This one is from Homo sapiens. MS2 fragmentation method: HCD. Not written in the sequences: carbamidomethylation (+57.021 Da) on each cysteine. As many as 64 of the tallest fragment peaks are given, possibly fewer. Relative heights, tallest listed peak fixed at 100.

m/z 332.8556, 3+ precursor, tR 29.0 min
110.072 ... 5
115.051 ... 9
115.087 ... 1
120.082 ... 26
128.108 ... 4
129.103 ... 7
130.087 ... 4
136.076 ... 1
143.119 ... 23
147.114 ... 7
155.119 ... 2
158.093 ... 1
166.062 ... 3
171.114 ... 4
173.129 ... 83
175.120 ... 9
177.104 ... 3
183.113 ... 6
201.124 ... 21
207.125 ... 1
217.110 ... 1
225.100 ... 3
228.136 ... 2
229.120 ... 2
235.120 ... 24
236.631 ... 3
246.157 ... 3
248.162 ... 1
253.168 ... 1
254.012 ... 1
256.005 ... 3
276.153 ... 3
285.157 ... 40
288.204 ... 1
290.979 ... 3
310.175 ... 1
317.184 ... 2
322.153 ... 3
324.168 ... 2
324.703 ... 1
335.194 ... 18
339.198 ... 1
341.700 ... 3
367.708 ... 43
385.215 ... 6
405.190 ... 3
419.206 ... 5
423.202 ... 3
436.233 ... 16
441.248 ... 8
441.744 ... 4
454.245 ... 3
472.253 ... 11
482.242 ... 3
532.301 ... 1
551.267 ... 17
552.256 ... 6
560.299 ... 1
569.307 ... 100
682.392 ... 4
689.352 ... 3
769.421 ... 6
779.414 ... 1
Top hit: GGLSIPHSTK (99%)
Mods: none; Molecular formula: C43H73N13O14; Theoretical neutral mass: 995.5400 Da; Cleavages seen: 8 of 9; From protein: Large ribosomal subunit protein uL18 (RPL5, P46777); Organism: Homo sapiens; Precursor neutral mass: 995.545 Da
Matched peaks: y1+ = 147.114, y2+ = 248.162, y3+ = 335.194, y4+ = 472.253, y4++ = 236.631, y5+ = 569.307, y5++ = 285.157, y6+ = 682.392, y6++ = 341.700, y7+ = 769.421, y7++ = 385.215, b2+ = 115.051, b3+ = 228.136, y1-H2O+ = 129.103, y1-NH3+ = 130.087, y3-H2O+ = 317.184, y4-H2O+ = 454.245, y5-H2O++ = 276.153, int(PHS) = 322.153, int(PHST) = 423.202, Imm-H = 110.072